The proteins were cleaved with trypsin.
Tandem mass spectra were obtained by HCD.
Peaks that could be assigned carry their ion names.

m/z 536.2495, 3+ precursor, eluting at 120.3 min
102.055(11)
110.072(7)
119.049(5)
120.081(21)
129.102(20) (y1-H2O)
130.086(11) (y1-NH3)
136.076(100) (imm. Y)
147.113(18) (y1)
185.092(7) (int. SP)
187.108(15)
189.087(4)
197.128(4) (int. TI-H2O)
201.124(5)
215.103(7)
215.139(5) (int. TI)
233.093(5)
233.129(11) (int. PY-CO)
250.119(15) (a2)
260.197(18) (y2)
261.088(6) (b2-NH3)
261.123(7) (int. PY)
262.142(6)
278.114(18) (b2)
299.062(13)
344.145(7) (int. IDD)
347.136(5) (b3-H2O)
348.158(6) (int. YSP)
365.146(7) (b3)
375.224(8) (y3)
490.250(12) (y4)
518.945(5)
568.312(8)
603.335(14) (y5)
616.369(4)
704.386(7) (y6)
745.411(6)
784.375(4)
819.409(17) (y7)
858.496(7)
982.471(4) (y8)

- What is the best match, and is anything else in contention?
  NYSPYYN(deam)TIDDLK
Conf.: near certain

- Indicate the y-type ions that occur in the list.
  y1, y2, y3, y4, y5, y6, y7 and y8.

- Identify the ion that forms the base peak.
  The m/z 136.076 peak is imm. Y, meaning the immonium ion of tyrosine.

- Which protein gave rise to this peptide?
  Keratin, type I cytoskeletal 9 (KRT9, P35527), residues 200 to 212.